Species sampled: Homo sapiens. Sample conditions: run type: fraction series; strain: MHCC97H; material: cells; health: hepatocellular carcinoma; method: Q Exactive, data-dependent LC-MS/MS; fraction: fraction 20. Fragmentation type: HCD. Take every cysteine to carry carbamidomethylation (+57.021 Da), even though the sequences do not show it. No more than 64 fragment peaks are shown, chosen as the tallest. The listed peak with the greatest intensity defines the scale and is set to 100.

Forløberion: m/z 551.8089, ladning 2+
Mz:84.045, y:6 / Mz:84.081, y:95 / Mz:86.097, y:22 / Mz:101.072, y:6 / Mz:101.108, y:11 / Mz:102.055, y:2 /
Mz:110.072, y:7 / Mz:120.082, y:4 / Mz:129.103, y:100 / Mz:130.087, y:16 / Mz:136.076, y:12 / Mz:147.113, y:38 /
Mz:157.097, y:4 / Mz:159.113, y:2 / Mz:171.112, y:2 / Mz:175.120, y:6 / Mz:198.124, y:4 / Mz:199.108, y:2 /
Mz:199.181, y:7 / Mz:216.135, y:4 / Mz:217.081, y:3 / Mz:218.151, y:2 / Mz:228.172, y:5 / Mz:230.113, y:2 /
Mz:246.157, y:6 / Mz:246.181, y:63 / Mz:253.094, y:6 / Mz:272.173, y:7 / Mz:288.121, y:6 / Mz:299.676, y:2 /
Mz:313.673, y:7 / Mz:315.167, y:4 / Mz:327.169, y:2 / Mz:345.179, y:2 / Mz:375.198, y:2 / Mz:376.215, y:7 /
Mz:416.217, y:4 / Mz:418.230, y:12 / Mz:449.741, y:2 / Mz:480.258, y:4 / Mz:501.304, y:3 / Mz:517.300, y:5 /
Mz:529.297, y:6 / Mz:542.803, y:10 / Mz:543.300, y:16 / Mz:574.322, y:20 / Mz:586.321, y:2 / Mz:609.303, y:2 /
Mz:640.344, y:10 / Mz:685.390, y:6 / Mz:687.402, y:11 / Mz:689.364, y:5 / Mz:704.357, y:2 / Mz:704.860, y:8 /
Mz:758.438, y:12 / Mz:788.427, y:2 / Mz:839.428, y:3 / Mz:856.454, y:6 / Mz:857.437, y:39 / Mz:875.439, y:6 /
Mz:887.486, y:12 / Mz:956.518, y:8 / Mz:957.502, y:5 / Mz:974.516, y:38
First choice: KSEALGVGDVK
ID confidence: very high, 99%
Modifications: none
Formula: C47H83N13O17
Theoretical neutral mass: 1101.6030 Da
Precursor mass error: +0.2 ppm
Explained intensity: 80%
Cleavages seen: 9 of 10
Residues whose order the peaks leave open: G8-D9
Annotated peaks: y1 (147.113), y2 (246.181), y4 (418.230), y5 (517.300), y6 (574.322), y7 (687.402), y8 (758.438), y9 (887.486), y10 (974.516), b2 (216.135), b3 (345.179), b4 (416.217), b5 (529.297), b6 (586.321), b7 (685.390), b9 (857.437), y1-H2O (129.103), y1-NH3 (130.087), y2-H2O (228.172), b2-H2O (198.124), b2-NH3 (199.108), b3-H2O (327.169), b9-H2O (839.428), a1 (101.108), a5 (501.304), p-H2O++ (542.803), p-NH3++ (543.300), internal GV (157.097), internal LG (171.112), internal SE (217.081), internal SEA (288.121), Imm-E-H2O (84.045), Imm-K-NH3 (84.081), Imm-L/I (86.097), Imm-E (102.055)